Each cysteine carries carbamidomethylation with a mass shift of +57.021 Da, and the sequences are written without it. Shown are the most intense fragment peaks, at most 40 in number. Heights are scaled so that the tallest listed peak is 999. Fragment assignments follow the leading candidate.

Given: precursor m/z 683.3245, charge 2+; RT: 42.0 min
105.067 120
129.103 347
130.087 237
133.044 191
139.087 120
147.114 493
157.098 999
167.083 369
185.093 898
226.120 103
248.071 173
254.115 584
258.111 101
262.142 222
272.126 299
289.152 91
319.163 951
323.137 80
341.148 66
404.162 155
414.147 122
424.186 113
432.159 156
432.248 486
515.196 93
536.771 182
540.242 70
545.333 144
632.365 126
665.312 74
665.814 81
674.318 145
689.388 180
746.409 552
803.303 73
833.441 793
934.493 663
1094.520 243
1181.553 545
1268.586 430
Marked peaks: 147.114: y1 +K, 262.142: y2 +D, 319.163: y3 +G, 432.248: y4 +L, 545.333: y5 +L, 632.365: y6 +S, 689.388: y7 +G, 746.409: y8 +G, 833.441: y9 +S, 934.493: y10 +T, 1094.520: y11 +C, 1181.553: y12 +S, 1268.586: y13 +S, 185.093: b2 +PS, 272.126: b3 +S, 432.159: b4 +C, 129.103: y1-H2O, 130.087: y1-NH3, 167.083: b2-H2O, 254.115: b3-H2O, 414.147: b4-H2O, 515.196: b5-H2O, 803.303: b9-H2O, 157.098: a2, 404.162: a4, 674.318: parent-H2O++, 248.071: int SC, 133.044: immonium C(cam)
Best match: PSSCTSGGSLLGDK
Reliability: very strong
Modifications: only the fixed ones | Share of listed intensity explained: 90% | Source protein: Methylmalonic aciduria type A protein, mitochondrial (MMAA, Q8IVH4) | Protein's organism: Homo sapiens | Measured neutral mass: 1364.634 Da | Residues whose order the peaks leave open: none

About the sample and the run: Derived from Homo sapiens. Experimental condition: method: Q Exactive, LC-MS/MS. These are HCD spectra.